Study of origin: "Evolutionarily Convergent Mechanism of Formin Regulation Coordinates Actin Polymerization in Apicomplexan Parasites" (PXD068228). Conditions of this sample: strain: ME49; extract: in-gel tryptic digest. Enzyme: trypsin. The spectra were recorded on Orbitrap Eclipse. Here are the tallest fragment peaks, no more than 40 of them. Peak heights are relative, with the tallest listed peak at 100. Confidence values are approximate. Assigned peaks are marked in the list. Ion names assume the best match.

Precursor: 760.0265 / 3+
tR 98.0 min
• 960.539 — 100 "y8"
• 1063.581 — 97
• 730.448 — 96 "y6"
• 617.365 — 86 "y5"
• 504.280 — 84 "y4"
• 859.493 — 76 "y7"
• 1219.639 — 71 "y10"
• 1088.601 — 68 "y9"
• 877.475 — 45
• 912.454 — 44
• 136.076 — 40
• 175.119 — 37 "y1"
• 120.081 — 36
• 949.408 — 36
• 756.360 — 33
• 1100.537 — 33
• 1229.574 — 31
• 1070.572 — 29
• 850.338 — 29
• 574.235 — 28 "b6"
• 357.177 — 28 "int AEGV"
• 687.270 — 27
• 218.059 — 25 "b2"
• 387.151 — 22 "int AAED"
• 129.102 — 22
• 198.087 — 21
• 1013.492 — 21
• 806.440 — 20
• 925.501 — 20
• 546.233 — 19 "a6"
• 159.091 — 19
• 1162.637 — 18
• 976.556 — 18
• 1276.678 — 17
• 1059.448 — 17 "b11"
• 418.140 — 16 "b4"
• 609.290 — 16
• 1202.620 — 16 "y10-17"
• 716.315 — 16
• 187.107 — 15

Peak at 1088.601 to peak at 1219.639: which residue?
Gap: 131.038 | Match: methionine (M) | Residue mass: 131.040

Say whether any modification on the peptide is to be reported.
Yes. Modification(s): carbamidomethylation on C2.

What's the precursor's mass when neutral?
(m/z − 1.00728) × 3 = 2277.058 Da.

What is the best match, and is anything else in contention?
#1 GC[Carbamidomethyl]AEGVAAEDVMQTEILSLER (confidence 99%)